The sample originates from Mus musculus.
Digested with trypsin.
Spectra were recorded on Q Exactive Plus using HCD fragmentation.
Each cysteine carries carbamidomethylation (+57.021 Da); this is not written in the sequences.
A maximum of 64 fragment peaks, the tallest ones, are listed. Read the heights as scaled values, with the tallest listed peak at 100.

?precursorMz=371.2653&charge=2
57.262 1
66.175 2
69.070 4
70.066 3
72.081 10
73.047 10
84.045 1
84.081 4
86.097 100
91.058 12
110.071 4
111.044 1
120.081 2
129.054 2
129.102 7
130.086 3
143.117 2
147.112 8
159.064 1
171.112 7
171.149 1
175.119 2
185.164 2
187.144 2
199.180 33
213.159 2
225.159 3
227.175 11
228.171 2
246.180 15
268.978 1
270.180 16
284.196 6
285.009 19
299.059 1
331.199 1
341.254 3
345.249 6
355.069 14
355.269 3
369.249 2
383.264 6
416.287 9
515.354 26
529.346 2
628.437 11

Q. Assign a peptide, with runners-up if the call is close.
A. ILVAVVK 0.99

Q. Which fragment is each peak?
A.
72.081: imm. V
84.081: imm. K-NH3
86.097: imm. L/I
129.102: y1-H2O
130.086: y1-NH3
143.117: int(VA-CO)
147.112: y1
171.112: int(VA)
185.164: int(LV-CO)
199.180: a2
213.159: int(LV)
227.175: b2
228.171: y2-H2O
246.180: y2
270.180: int(VAV)
284.196: int(LVA)
345.249: y3
369.249: int(VAVV)
383.264: int(LVAV)
416.287: y4
515.354: y5
628.437: y6

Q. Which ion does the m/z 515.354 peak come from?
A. m/z 515.354 represents y5, namely the last 5 residues (VAVVK), charge 1+.

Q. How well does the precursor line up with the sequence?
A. Theoretical m/z 371.2653; mass error 0.0 ppm.

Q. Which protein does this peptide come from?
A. 26S proteasome non-ATPase regulatory subunit 12 (Psmd12, Q9D8W5), residues 66 to 72 (other genes whose proteins hold it: 1).

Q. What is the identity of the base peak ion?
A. You are looking at imm. L/I at m/z 86.097, which corresponds to the immonium ion of leucine or isoleucine.